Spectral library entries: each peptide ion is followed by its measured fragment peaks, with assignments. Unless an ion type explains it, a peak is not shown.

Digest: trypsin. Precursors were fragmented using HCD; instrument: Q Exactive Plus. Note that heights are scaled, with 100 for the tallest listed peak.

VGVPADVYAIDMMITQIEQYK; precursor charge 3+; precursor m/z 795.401
[254.150:4] int(GVP)
[256.165:15] b3
[284.124:100] int(PAD)
[292.165:7] y2-H2O
[300.154:16] int(AID)
[310.176:58] y2
[325.187:21] int(GVPA)
[334.177:7] int(VYA)
[343.198:29] int(ITQ)
[353.181:6] int(QIE-H2O)
[360.158:4] int(IDM)
[371.193:24] int(QIE)
[378.115:11] int(DMM)
[378.166:8] int(DVY)
[383.192:56] int(VPAD)
[420.224:31] y3-H2O
[421.209:38] y3-NH3
[438.234:29] y3
[449.205:10] int(ADVY)
[456.282:4] int(ITQI)
[463.217:11] int(YAID)
[472.237:4] int(TQIE)
[521.270:8] b6-H2O
[539.281:16] b6
[546.255:18] int(PADVY)
[549.268:24] y4-H2O
[567.276:44] y4
[617.293:43] int(PADVYA)
[638.351:19] b7
[680.361:48] y5
[790.407:8] y6-H2O
[791.399:21] y6-NH3
[801.413:9] b8
[808.420:23] y6
[872.445:17] b9
[909.467:77] y7
[985.532:6] b10
[1022.550:27] y8
[1100.559:25] b11
[1153.592:9] y9
[1154.593:10] y9 iso1
[1231.599:6] b12
Confidence: almost certain, 99%

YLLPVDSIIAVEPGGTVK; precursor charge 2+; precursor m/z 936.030
[129.102:7] y1-H2O
[130.086:3] y1-NH3
[136.075:67] Imm-Y
[143.118:2] int(AV-CO)
[147.112:7] y1
[155.081:5] int(PG)
[159.075:1] int(GT)
[169.133:51] int(PV-CO)
[171.112:2] int(AV)
[173.128:7] int(SI-CO)
[183.113:4] int(SI-H2O)
[183.149:14] int(LP-CO)
[197.128:28] int(PV)
[199.180:2] int(LL-CO)
[201.123:6] int(SI)
[203.067:2] int(DS)
[211.144:16] int(LP)
[212.103:9] int(PGG)
[216.097:2] int(GGT)
[227.175:2] int(LL)
[229.118:3] int(VE)
[246.181:2] y2
[249.159:100] a2
[277.154:70] b2
[310.212:2] int(LPV)
[312.155:59] int(PVD)
[313.153:16] int(PGGT)
[314.207:2] int(SII)
[347.229:2] y3
[385.245:1] int(SIIA)
[390.236:3] b3
[397.209:2] int(AVEP)
[399.187:29] int(PVDS)
[404.249:2] y4
[412.219:7] int(PGGTV)
[425.241:4] int(LPVD)
[429.236:2] y9^2
[461.266:3] y5
[512.270:15] int(PVDSI)
[540.312:6] y6-H2O
[558.324:81] y6
[625.353:6] int(PVDSII)
[669.357:9] y7-H2O
[687.370:19] y7
[786.439:12] y8
[857.474:21] y9
[970.558:20] y10
[1083.647:2] y11
[1170.672:4] y12
[1285.695:6] y13
[1481.814:7] y15
Confidence: almost certain, 99%

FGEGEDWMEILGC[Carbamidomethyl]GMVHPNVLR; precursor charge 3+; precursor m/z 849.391
[175.119:31] y1
[177.102:12] a2
[185.165:3] int(VL-CO)
[187.071:29] int(GE)
[187.086:4] b2-H2O
[205.097:36] b2
[212.103:11] int(PN)
[213.160:9] int(VL)
[215.138:14] int(EI-CO)
[231.115:3] int(MV)
[233.095:7] int(ME-CO)
[243.133:7] int(EI)
[244.091:17] int(GEG)
[261.090:27] int(ME)
[274.118:11] int(DW-CO)
[288.203:8] y2
[302.116:19] int(DW)
[311.171:10] int(PNV)
[316.129:4] b3-H2O
[318.126:4] int(WM)
[334.140:15] b3
[368.217:5] y6^2
[374.174:10] int(MEI)
[391.159:4] b4
[433.154:4] int(DWM)
[447.168:8] int(WME)
[501.315:3] y4
[520.204:5] b5
[562.197:8] int(EDWM)
[581.346:5] y5-NH3
[591.797:3] y10^2
[592.299:4] y10^2 iso1
[598.366:100] y5
[620.308:17] y11^2
[635.230:4] b6
[676.848:11] y12^2
[733.395:4] y13^2
[735.426:49] y6
[797.916:4] y14^2
[834.493:16] y7
[1022.561:34] y9
[1182.586:11] y10
[1239.608:46] y11
[1352.702:30] y12
Confidence: almost certain, 99%

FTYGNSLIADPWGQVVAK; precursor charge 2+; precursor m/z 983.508
[136.076:100] Imm-Y
[143.118:7] int(VA-CO)
[147.113:18] y1
[159.091:19] Imm-W
[171.113:6] int(VA)
[185.093:7] int(DP-CO)
[186.088:8] int(GQ)
[193.096:5] int(YG-CO)
[199.179:4] int(LI-CO)
[200.140:5] y2-H2O
[201.124:9] y2-NH3
[202.081:4] int(NS)
[213.088:5] int(DP)
[218.150:9] y2
[221.093:8] int(YG)
[221.128:18] a2
[227.175:6] int(LI)
[228.134:5] int(QV)
[231.113:6] b2-H2O
[237.124:7] int(TY-CO)
[247.110:4] int(TY-H2O)
[249.123:18] b2
[256.145:7] int(PW-CO)
[259.103:7] int(GNS)
[265.118:8] int(TY)
[284.139:18] int(PW)
[285.157:10] int(GQV)
[317.219:9] y3
[335.135:6] int(YGN)
[416.286:9] y4
[422.164:8] int(YGNS)
[469.214:32] b4
[568.289:10] int(PWGQV)
[601.366:8] y6
[667.358:8] int(PWGQVV)
[884.498:67] y8
[999.518:10] y9
[1070.570:29] y10
[1183.638:11] y11
[1296.736:10] y12
Confidence: almost certain, 99%